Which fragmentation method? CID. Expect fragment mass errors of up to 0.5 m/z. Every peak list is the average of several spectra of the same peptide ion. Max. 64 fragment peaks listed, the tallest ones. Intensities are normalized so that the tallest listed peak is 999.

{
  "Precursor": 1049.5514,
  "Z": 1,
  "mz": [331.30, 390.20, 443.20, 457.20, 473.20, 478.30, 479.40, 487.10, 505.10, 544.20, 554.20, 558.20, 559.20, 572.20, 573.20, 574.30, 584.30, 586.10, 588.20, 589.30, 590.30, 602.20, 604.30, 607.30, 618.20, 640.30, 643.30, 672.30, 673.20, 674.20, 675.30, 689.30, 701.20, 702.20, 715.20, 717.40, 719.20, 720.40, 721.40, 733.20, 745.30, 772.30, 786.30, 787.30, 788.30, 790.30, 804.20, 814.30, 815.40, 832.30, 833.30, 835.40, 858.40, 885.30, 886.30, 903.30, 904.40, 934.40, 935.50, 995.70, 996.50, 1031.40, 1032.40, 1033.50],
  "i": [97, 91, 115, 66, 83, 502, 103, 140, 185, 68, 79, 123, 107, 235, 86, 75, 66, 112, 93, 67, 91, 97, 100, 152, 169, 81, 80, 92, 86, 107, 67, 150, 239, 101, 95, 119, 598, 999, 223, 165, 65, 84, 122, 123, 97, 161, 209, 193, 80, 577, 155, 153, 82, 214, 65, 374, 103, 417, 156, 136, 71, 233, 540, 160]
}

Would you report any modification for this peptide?
Negative.

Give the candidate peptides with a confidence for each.
  DVDLEFLAK (0.99)

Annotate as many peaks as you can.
{"y4+": 478.30, "y5+": 607.30, "y6+": 720.40, "y7+": 835.40, "y8+": 934.40, "b4+": 443.20, "b5+": 572.20, "b6+": 719.20, "b7+": 832.30, "b8+": 903.30, "y5-NH3+": 590.30, "b5-H2O+": 554.20, "b6-H2O+": 701.20, "b7-H2O+": 814.30, "b8-H2O+": 885.30, "a5+": 544.20, "precursor-NH3+": 1032.40, "y4+ iso1": 479.40, "b5+ iso1": 573.20, "b6-H2O+ iso1": 702.20, "y6+ iso1": 721.40, "b7-H2O+ iso1": 815.40, "b7+ iso1": 833.30, "b8-H2O+ iso1": 886.30, "b8+ iso1": 904.40, "y8+ iso1": 935.50}

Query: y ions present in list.
y4, y5, y6, y7 and y8.

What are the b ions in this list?
b4, b5, b6, b7 and b8.